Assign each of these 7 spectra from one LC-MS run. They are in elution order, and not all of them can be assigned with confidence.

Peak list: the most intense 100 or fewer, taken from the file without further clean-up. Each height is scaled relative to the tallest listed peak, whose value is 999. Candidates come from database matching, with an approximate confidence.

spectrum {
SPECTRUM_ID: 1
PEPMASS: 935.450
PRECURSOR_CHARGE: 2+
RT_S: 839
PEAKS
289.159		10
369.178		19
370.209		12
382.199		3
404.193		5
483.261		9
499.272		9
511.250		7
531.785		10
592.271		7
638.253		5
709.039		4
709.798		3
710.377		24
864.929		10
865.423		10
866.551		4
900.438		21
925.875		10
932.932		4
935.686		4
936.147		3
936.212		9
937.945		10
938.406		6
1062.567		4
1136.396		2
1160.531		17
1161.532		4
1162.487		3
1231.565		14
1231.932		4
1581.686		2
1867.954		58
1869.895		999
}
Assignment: AAPAAEKAPEAAAETSN(+0.98)GGR (uncertain, 55%); or anything else (uncertain, 45%)
Interpreted peaks: {"289.159": "y3", "404.193": "y4", "511.250": "b6", "592.271": "y6", "710.377": "b8", "1160.531": "y12", "1161.532": "y12 13C", "1231.565": "y13", "1869.895": "p"}

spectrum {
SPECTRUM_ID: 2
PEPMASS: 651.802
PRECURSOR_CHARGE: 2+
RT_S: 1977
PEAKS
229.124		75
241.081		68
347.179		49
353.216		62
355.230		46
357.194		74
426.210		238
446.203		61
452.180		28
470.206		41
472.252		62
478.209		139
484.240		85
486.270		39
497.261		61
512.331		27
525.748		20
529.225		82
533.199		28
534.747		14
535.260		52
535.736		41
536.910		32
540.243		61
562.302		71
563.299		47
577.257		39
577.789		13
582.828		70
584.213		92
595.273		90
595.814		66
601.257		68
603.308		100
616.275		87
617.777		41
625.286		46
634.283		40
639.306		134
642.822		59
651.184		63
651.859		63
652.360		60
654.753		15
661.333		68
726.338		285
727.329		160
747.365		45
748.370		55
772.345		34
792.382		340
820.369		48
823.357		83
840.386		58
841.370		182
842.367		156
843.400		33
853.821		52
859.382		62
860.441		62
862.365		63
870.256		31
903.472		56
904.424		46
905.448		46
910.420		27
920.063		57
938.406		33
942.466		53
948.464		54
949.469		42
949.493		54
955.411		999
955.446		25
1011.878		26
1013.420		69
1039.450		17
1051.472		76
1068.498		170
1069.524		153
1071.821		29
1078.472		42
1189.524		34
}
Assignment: AYLNN(+0.98)SVDYSR (favoured, 75%); or AYLN(+0.98)NSVDYSR (outside chance, 20%)
Same sequence; the site is what is uncertain.
Interpreted peaks for the first candidate: {"478.209": "y8^2+", "525.748": "y9-H2O^2+", "534.747": "y9^2+", "540.243": "y4", "577.257": "b5", "616.275": "y10^2+", "639.306": "y5", "726.338": "y6", "823.357": "y7-H2O", "841.370": "y7", "842.367": "y7 13C", "955.411": "y8", "1051.472": "y9-NH3", "1068.498": "y9"}

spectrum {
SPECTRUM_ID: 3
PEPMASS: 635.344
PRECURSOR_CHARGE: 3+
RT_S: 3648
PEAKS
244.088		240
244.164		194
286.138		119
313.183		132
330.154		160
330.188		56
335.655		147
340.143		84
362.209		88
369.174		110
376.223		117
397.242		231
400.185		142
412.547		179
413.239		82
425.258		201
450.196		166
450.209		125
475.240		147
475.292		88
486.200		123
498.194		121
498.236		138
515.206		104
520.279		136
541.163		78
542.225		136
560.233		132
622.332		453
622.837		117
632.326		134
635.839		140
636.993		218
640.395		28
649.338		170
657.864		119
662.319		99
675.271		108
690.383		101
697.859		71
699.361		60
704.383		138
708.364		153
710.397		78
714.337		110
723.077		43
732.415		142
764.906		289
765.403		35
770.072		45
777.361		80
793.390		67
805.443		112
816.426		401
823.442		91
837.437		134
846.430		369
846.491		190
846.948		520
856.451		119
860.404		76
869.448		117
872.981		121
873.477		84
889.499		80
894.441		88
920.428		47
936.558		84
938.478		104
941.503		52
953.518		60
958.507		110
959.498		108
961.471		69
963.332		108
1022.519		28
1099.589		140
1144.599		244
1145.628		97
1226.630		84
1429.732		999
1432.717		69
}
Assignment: VIYVN(+0.98)AVNDALVEEAKR (probable, 85%); or anything else (outside chance, 15%)
Interpreted peaks: {"286.138": "int VN(+0.98)A", "376.223": "b3", "400.185": "int N(+0.98)AVN", "413.239": "int ALVE", "475.292": "b4", "622.332": "y11^2+", "622.837": "y11^2+ 13C", "632.326": "y5", "649.338": "y12-NH3^2+", "657.864": "y12^2+", "764.906": "y14^2+", "765.403": "y14^2+ 13C", "837.437": "y15-H2O^2+", "846.430": "y15^2+", "856.451": "b8-H2O", "1144.599": "y10", "1226.630": "y11-NH3", "1429.732": "y13"}

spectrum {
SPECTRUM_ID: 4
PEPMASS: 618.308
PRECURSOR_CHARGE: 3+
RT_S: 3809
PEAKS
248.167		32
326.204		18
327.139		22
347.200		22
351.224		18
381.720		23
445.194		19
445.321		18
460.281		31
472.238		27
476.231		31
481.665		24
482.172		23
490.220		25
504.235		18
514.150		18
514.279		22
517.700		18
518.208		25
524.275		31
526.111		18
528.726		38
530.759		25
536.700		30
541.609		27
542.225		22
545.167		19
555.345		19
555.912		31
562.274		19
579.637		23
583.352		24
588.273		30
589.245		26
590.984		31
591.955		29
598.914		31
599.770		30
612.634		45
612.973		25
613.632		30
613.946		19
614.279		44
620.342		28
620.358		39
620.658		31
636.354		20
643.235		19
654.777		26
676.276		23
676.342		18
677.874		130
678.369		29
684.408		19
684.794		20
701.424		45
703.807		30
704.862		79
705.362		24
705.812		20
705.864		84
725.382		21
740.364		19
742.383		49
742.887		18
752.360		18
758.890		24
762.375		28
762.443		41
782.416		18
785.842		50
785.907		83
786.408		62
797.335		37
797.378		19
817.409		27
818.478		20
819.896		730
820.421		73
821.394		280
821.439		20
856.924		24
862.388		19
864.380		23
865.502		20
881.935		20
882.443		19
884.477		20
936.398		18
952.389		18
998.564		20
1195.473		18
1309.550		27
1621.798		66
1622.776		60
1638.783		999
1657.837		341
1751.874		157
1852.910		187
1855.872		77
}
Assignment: TLN(+0.98)DMRQEYEQLIAK (uncertain, 50%); or anything else (uncertain, 50%)
Interpreted peaks: {"445.194": "b4", "555.345": "y5-NH3", "612.634": "p-NH3^3+", "612.973": "p-NH3^3+ 13C", "701.424": "y6", "704.862": "y11^2+", "705.362": "y11^2+ 13C", "762.375": "y12^2+", "819.896": "y13^2+", "1638.783": "y13", "1751.874": "y14", "1852.910": "p"}

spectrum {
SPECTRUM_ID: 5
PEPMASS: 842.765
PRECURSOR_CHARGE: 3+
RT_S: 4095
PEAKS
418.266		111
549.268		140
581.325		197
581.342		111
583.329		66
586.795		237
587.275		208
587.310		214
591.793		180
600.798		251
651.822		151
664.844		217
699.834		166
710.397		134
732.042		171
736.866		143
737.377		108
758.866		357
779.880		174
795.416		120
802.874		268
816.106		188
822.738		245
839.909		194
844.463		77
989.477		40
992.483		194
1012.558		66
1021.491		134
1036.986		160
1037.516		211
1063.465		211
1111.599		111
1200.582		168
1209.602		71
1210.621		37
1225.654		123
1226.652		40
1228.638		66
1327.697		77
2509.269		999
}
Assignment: NVLMHSLQNYTNTSTIQYGLTK (uncertain, 45%); or NVIMHSLQNYTNTSTIQYGLTK (uncertain, 45%)
These differ only by I and L, which have the same mass.
Interpreted peaks for the first candidate: {"418.266": "y4", "581.325": "y5", "591.793": "b10-H2O^2+", "600.798": "b10^2+", "699.834": "b12-NH3^2+", "736.866": "y13-NH3^2+", "758.866": "b13^2+", "795.416": "b7", "1037.516": "b9", "1111.599": "y10", "1200.582": "b10", "1225.654": "y11", "1226.652": "y11 13C"}

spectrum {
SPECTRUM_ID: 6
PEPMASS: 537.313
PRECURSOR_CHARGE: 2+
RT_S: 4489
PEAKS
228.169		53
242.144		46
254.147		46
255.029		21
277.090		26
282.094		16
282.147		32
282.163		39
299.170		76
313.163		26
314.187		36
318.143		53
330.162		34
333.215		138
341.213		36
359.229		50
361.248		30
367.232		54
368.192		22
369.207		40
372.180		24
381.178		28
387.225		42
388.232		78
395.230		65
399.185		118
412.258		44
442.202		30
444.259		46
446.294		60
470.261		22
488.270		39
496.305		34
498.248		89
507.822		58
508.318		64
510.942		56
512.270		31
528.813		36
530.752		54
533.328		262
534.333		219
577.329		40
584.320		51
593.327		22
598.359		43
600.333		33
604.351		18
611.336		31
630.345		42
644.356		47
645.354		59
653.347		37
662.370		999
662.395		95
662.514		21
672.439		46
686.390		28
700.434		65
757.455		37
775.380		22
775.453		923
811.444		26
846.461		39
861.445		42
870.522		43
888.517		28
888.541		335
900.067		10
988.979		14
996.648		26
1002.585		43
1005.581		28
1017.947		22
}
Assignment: ANILESISVK (secure, 99%)
Interpreted peaks: {"228.169": "y2-H2O", "282.147": "b3-NH3", "299.170": "b3", "333.215": "y3", "387.225": "int SISV", "388.232": "y7^2+", "395.230": "b4-NH3", "412.258": "b4", "446.294": "y4", "470.261": "int NILE", "533.328": "y5", "644.356": "y6-H2O", "645.354": "y6-NH3", "662.370": "y6", "757.455": "y7-H2O", "775.453": "y7", "870.522": "y8-H2O", "888.541": "y8", "1002.585": "y9"}

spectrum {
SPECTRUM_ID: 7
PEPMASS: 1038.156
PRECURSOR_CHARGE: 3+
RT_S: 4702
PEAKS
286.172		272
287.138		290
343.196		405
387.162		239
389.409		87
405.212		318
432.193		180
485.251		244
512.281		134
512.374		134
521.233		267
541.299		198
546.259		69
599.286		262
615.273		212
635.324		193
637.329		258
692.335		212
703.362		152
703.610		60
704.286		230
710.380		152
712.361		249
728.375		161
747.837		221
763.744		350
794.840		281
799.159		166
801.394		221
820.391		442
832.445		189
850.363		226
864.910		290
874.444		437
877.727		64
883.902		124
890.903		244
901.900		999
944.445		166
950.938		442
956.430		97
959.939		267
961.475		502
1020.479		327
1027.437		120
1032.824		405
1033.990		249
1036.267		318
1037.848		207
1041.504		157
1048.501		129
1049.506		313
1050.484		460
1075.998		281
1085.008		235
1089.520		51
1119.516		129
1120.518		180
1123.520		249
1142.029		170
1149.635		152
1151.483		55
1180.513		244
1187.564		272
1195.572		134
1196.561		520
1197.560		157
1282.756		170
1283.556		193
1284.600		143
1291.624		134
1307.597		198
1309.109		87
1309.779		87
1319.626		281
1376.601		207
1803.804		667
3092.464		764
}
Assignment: TLAGPTWNDYYASAQYLFSSNGNIETAR isolated at M+2 (probable, 85%); or anything else (outside chance, 15%)
Interpreted peaks: {"286.172": "b3", "343.196": "b4", "541.299": "b6", "703.362": "y6", "874.444": "y8", "944.445": "y9-NH3", "956.430": "b9", "961.475": "y9", "1048.501": "y10", "1049.506": "y10 13C", "1119.516": "b10", "1120.518": "b10 13C", "1195.572": "y11", "1291.624": "y12-NH3"}

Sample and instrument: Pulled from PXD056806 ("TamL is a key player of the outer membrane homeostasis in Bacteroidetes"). The sample is from Flavobacterium johnsoniae. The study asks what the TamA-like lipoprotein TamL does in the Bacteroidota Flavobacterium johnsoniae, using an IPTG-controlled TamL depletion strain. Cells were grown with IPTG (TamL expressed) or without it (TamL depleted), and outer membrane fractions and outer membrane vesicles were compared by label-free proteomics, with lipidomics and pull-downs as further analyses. Sample conditions: medium: CYE medium. Enzymatic digestion was performed using trypsin. Instrument used: timsTOF Pro.